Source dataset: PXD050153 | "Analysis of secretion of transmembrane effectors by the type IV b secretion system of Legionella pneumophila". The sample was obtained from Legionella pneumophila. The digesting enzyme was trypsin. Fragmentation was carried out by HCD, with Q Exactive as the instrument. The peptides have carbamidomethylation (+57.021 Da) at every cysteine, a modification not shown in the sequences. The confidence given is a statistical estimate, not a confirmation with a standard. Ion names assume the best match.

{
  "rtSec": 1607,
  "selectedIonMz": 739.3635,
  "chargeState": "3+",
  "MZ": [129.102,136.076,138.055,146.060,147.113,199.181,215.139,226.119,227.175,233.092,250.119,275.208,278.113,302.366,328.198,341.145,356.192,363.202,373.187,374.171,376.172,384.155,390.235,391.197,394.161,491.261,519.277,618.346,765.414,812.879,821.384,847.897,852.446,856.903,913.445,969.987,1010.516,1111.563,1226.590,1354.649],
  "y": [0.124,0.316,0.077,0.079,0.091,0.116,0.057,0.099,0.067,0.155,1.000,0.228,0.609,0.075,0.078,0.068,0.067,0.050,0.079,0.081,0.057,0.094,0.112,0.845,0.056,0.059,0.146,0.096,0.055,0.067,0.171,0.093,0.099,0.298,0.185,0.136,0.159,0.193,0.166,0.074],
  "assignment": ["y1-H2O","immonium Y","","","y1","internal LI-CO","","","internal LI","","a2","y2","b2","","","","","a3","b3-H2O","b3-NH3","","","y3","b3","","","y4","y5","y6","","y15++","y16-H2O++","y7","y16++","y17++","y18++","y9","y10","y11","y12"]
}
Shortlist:
1. NYLIAGTEQDTGTSFVEDKK [confident]
Modifications: none | Elemental formula: C96H150N24O36 | Theoretical neutral mass: 2215.0645 Da | Precursor mass error: +1.9 ppm | Share of listed intensity explained: 84% | Bond coverage: 15 of 19 | Measured neutral mass: 2215.069 Da | Order not shown by the fragments: N1-Y2, G6-E8, G12-T13